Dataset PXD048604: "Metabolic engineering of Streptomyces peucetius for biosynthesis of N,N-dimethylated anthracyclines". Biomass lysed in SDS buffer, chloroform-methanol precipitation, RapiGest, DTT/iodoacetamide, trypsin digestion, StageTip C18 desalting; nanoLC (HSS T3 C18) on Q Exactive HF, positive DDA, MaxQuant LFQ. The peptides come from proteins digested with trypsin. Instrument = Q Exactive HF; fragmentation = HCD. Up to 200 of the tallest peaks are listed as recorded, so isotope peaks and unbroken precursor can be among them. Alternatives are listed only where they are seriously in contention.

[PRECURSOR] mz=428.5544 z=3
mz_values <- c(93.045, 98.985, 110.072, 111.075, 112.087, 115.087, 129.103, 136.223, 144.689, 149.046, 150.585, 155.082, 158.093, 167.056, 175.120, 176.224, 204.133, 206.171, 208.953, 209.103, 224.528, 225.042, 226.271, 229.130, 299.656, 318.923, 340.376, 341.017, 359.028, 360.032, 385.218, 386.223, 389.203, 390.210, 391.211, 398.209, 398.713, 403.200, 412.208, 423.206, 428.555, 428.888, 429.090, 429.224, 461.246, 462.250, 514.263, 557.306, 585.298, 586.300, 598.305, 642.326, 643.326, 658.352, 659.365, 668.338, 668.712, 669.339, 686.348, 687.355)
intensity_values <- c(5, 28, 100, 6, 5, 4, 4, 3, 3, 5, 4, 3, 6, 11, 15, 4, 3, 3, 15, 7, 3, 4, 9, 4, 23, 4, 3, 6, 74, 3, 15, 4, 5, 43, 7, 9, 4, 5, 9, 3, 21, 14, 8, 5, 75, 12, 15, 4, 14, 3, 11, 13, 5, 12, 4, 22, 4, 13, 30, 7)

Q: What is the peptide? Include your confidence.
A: {"RIDEATHAGSAR": 0.99}

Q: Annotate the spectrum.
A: 110.072 -> imm(H); 111.075 -> imm(H) M+1; 112.087 -> imm(R-NH3); 158.093 -> y1-NH3; 175.120 -> y1; 209.103 -> int HA; 229.130 -> y2-NH3; 299.656 -> y6^2; 385.218 -> b3; 386.223 -> b3 M+1; 390.210 -> y4; 391.211 -> y4 M+1; 403.200 -> b7-H2O^2; 412.208 -> b7^2; 428.555 -> prec^3; 428.888 -> prec^3 M+1; 429.224 -> prec^3 M+2; 461.246 -> y5; 462.250 -> y5 M+1; 514.263 -> b4; 557.306 -> a5; 585.298 -> b5; 586.300 -> b5 M+1; 598.305 -> y6; 642.326 -> prec^2; 658.352 -> a6; 668.338 -> b6-H2O; 669.339 -> b6-H2O M+1; 686.348 -> b6; 687.355 -> b6 M+1

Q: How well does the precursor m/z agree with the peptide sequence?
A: Computed m/z 428.5532, giving +2.8 ppm error.